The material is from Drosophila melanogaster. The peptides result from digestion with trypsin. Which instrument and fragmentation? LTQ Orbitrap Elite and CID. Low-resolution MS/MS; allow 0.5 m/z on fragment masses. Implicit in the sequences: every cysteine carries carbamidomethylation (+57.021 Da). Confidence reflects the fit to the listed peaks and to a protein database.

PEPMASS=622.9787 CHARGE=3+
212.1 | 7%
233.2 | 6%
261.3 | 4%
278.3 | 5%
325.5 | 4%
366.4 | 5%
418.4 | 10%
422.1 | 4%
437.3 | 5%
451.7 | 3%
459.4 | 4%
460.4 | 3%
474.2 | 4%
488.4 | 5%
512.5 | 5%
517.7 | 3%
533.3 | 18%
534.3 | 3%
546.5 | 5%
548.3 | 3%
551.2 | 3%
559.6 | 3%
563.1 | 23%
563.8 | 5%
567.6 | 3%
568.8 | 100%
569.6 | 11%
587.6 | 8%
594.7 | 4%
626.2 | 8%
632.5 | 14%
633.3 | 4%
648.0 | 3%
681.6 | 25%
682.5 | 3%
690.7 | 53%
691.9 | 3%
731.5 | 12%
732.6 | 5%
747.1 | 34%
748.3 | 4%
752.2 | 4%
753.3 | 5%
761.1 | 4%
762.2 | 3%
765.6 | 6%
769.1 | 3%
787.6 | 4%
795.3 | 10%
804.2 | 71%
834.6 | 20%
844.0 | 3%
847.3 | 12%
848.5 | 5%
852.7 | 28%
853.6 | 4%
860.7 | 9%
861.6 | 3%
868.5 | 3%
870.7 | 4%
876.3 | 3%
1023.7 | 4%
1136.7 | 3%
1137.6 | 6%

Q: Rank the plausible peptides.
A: YPNIELNYEVVDKDR (high, 99%)

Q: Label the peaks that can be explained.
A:
418.4 y3
533.3 y4
632.5 y5
731.5 y6
860.7 y7
1023.7 y8
512.5 y8^2+
1137.6 y9
569.6 y9^2+
626.2 y10^2+
690.7 y11^2+
747.1 y12^2+
804.2 y13^2+
852.7 y14^2+
261.3 b2
488.4 b4
1136.7 b9
847.3 b14^2+
681.6 y11-H2O^2+
795.3 y13-H2O^2+
233.2 a2
568.8 b9^2+ or y14^3+
534.3 y4 iso1
732.6 y6 iso1
861.6 y7 iso1

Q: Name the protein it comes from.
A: U5 small nuclear ribonucleoprotein 200 kDa helicase (Brr2, Q9VUV9), residues 2018 to 2032.

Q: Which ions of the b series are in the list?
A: b2, b4, b9 and b14.